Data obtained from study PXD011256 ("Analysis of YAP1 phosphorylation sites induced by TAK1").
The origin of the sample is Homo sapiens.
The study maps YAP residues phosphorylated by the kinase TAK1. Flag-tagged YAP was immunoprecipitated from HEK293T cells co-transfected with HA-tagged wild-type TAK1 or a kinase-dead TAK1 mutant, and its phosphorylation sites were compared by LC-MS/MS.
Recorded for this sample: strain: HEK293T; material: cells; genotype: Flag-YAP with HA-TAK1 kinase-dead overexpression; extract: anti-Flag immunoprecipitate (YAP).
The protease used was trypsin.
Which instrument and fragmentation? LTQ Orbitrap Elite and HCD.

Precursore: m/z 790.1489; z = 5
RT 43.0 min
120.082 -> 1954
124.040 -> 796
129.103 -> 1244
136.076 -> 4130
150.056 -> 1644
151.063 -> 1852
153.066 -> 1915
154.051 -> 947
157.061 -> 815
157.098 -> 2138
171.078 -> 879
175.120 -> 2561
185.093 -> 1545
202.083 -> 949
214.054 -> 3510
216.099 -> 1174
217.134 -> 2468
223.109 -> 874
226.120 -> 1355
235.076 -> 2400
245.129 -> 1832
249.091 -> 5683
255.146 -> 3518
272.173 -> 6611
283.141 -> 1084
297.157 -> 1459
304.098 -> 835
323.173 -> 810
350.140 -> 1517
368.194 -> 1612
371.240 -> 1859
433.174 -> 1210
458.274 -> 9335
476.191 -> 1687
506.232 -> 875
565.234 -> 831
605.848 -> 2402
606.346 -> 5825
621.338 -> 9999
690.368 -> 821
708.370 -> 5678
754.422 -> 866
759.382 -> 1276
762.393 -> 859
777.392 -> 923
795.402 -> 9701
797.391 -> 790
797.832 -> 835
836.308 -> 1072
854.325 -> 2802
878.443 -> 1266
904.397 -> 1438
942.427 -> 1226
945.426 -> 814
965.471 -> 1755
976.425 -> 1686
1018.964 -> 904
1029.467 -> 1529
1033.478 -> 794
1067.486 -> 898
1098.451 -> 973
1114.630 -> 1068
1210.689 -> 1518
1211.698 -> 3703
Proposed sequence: TM(+15.99)TTNSSDPFLNSGTYHSRDESTDSGLSM(+15.99)SSYSVPR, probability 90%
Intensity explained: 63% | Bond coverage: 14 of 35 | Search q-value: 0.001 | Organism: Homo sapiens | Measured neutral mass: 3945.708 Da | Stretches of unproven order: T1-M2, T4-N5, S6-D8, P9-F10, L11-L27
Fragment assignments:
120.082 -> 1954 = F immonium
124.040 -> 796 = unassigned
129.103 -> 1244 = unassigned
136.076 -> 4130 = Y immonium
150.056 -> 1644 = unassigned
151.063 -> 1852 = unassigned
153.066 -> 1915 = unassigned
154.051 -> 947 = unassigned
157.061 -> 815 = unassigned
157.098 -> 2138 = unassigned
171.078 -> 879 = unassigned
175.120 -> 2561 = y1
185.093 -> 1545 = b2-CH4SO
202.083 -> 949 = internal NS
214.054 -> 3510 = unassigned
216.099 -> 1174 = internal TN
217.134 -> 2468 = internal PF-CO
223.109 -> 874 = unassigned
226.120 -> 1355 = unassigned
235.076 -> 2400 = internal SM(+15.99)
245.129 -> 1832 = internal PF
249.091 -> 5683 = b2
255.146 -> 3518 = y2-NH3
272.173 -> 6611 = y2
283.141 -> 1084 = unassigned
297.157 -> 1459 = unassigned
304.098 -> 835 = unassigned
323.173 -> 810 = unassigned
350.140 -> 1517 = b3
368.194 -> 1612 = unassigned
371.240 -> 1859 = y3
433.174 -> 1210 = b4-H2O
458.274 -> 9335 = y4
476.191 -> 1687 = unassigned
506.232 -> 875 = y9-H2O²⁺
565.234 -> 831 = b5
605.848 -> 2402 = unassigned
606.346 -> 5825 = unassigned
621.338 -> 9999 = y5
690.368 -> 821 = y6-H2O
708.370 -> 5678 = y6
754.422 -> 866 = unassigned
759.382 -> 1276 = unassigned
762.393 -> 859 = unassigned
777.392 -> 923 = y7-H2O
795.402 -> 9701 = y7
797.391 -> 790 = unassigned
797.832 -> 835 = unassigned
836.308 -> 1072 = b8-H2O
854.325 -> 2802 = b8
878.443 -> 1266 = y8-CH4SO
904.397 -> 1438 = unassigned
942.427 -> 1226 = y8
945.426 -> 814 = unassigned
965.471 -> 1755 = y9-CH4SO
976.425 -> 1686 = unassigned
1018.964 -> 904 = unassigned
1029.467 -> 1529 = y9
1033.478 -> 794 = unassigned
1067.486 -> 898 = unassigned
1098.451 -> 973 = b10
1114.630 -> 1068 = unassigned
1210.689 -> 1518 = unassigned
1211.698 -> 3703 = unassigned